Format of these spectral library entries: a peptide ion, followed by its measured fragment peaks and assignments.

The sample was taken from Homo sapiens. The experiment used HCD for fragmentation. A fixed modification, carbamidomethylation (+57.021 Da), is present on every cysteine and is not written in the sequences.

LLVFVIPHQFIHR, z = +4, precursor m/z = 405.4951
103.0550 4,
110.0721 20 "imm(H)",
120.0815 97 "imm(F)",
129.1027 4,
136.0762 12,
155.0932 3,
157.1339 3,
158.0927 3 "y1-NH3",
162.1030 3,
166.0617 13,
175.1197 28 "y1",
185.1656 36 "int LV-CO",
199.1812 54 "a2",
207.1249 8 "int PH-CO",
213.1607 8 "int LV",
219.1500 65 "int VF-CO",
227.1763 24 "b2",
235.1198 42 "int PH",
247.1450 48 "int VF",
266.1254 6 "int HQ",
272.1726 2,
274.1882 21,
312.1786 10 "y2",
320.1251 3,
326.2447 6 "b3",
341.6937 3,
346.2140 7 "int VFV",
360.2289 6 "int LVF",
363.1794 8 "int PHQ",
380.6093 3,
387.2728 7,
401.7101 8,
419.2287 61 "y6++",
424.2209 13,
425.2628 6 "y3",
458.7497 6,
459.2441 8 "y7-NH3++",
459.2997 3 "int LVFV",
467.7555 100 "y7++",
473.3141 3 "b4",
478.2148 8,
485.6960 4,
510.2464 3 "int PHQF",
514.2080 18,
515.2925 3,
524.2979 12 "y8++",
536.2206 12,
550.3359 6,
551.3932 5,
572.3323 24 "y4",
581.7417 3,
582.2355 3,
623.3299 3 "int PHQFI",
627.3836 3,
647.3663 5 "y10++",
664.4787 5,
665.3622 3,
683.3647 5 "y5-NH3",
700.3909 58 "y5",
760.3901 3 "int PHQFIH",
837.4491 14 "y6",
917.4763 3 "y7-NH3",
934.5034 65 "y7",
1047.5906 5 "y8"
Estimated confidence: very strong

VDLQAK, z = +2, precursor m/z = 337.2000
110.0731 1,
120.0828 3,
129.1045 10 "y1-H2O",
130.0885 2 "y1-NH3",
143.1203 1,
144.1415 1,
147.1151 3 "y1",
169.1000 15,
185.4902 1,
187.0633 4,
187.1114 18 "a2",
200.1070 2 "int QA",
200.1424 2 "y2-H2O",
201.1272 11 "y2-NH3",
215.1065 10 "b2",
218.1541 28 "y2",
229.1223 3 "int DL",
232.0076 2,
242.1544 8 "int LQ",
276.8800 2,
296.0017 2,
305.9968 37,
308.9044 3,
313.1938 4 "int LQA",
319.2341 2,
328.2027 9 "y3-H2O",
329.1863 14 "y3-NH3",
341.1888 2,
346.2147 16 "y3",
357.1831 18 "int DLQ",
428.2226 4 "int DLQA",
455.2806 2,
459.3018 42 "y4",
556.3208 3 "y5-H2O",
557.3076 3 "y5-NH3",
574.3306 100 "y5",
610.8360 2
Estimated confidence: very strong

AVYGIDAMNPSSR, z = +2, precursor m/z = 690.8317
101.0715 6,
110.0718 29,
115.0870 4,
120.0813 10,
129.1026 19,
130.0864 5,
136.0760 88 "imm(Y)",
143.0819 4,
143.1182 48 "a2",
147.1131 10,
169.1338 8,
171.1131 29 "b2",
173.1288 8,
175.1193 19 "y1",
183.1497 5,
197.1287 6,
200.1033 5,
201.1237 6,
221.0925 19 "int YG",
228.1344 6,
249.1601 5,
273.1354 10,
286.1388 5 "int GID",
289.1552 6,
292.1302 6,
297.1559 4,
301.1300 12,
306.1809 4 "a3",
320.1608 4 "int VYG",
334.1765 13 "b3",
348.1557 11,
357.1767 4 "int GIDA",
363.2028 6 "a4",
382.2453 9,
391.1978 25 "b4",
402.2454 4,
405.2134 4,
410.2399 4,
429.2094 6 "y4-NH3",
446.2363 38 "y4",
449.2032 11 "int YGID",
476.2870 7,
508.7456 13,
539.2787 12,
543.2514 4 "y5-NH3",
551.2568 5,
560.2797 27 "y5",
627.3470 4,
762.3571 44 "y7",
777.4272 10,
837.4009 6,
877.3839 100 "y8",
894.9133 6,
911.4959 7,
930.4316 4,
940.4873 7,
968.5219 4,
969.5220 11,
990.4687 18 "y9",
993.4594 4,
1016.4838 16,
1047.4897 57 "y10",
1151.5178 4,
1210.5538 27 "y11"
Estimated confidence: very strong

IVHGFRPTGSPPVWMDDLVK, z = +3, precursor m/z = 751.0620
110.0703 30 "imm(H)",
129.1025 11 "y1-H2O",
130.0865 13 "y1-NH3",
147.1129 21 "y1",
159.0917 17 "imm(W)",
185.1650 31 "a2",
195.0878 5 "int HG",
213.1599 8 "b2",
237.1345 6 "int VH",
246.1814 17 "y2",
332.2081 6 "b3-H2O",
350.2189 29 "b3",
359.2654 11 "y3",
362.1025 7 "int MDD",
411.7052 6,
420.7097 11,
460.2297 7,
469.2356 12,
474.2924 13 "y4",
517.7698 13,
526.7860 9 "b10++",
548.1808 8 "int WMDD",
553.2985 6,
566.3081 6 "b11-H2O++",
567.2978 20,
575.3136 5 "b11++",
589.3195 7 "y5",
600.3104 32 "y10++",
623.8380 5 "b12++",
660.3340 8,
673.3727 14 "b13++",
680.3450 62 "y18+++",
680.6784 100 "y18+++ M+1",
703.3532 6,
713.7026 7,
720.3600 13 "y6",
726.3422 5,
766.4117 7 "b14++",
822.3999 14,
840.4104 12,
840.8839 16,
841.3801 29,
842.3686 8,
897.4256 9,
897.9286 12,
906.4395 26 "y7",
923.4758 9,
946.9592 15 "b17++",
947.4611 22 "b17++ M+1",
951.4822 42 "y17++",
951.9843 60 "y17++ M+1",
996.5245 6,
1005.5083 8 "y8",
1020.0142 31 "y18++",
1020.5139 56 "y18++ M+1",
1024.5717 7 "a10",
1034.5529 17 "b10-H2O",
1052.5645 20 "b10",
1102.5604 24 "y9",
1105.5820 5,
1133.5831 8,
1199.6099 9 "y10",
1345.7385 6 "b13",
1543.7299 5
Estimated confidence: very strong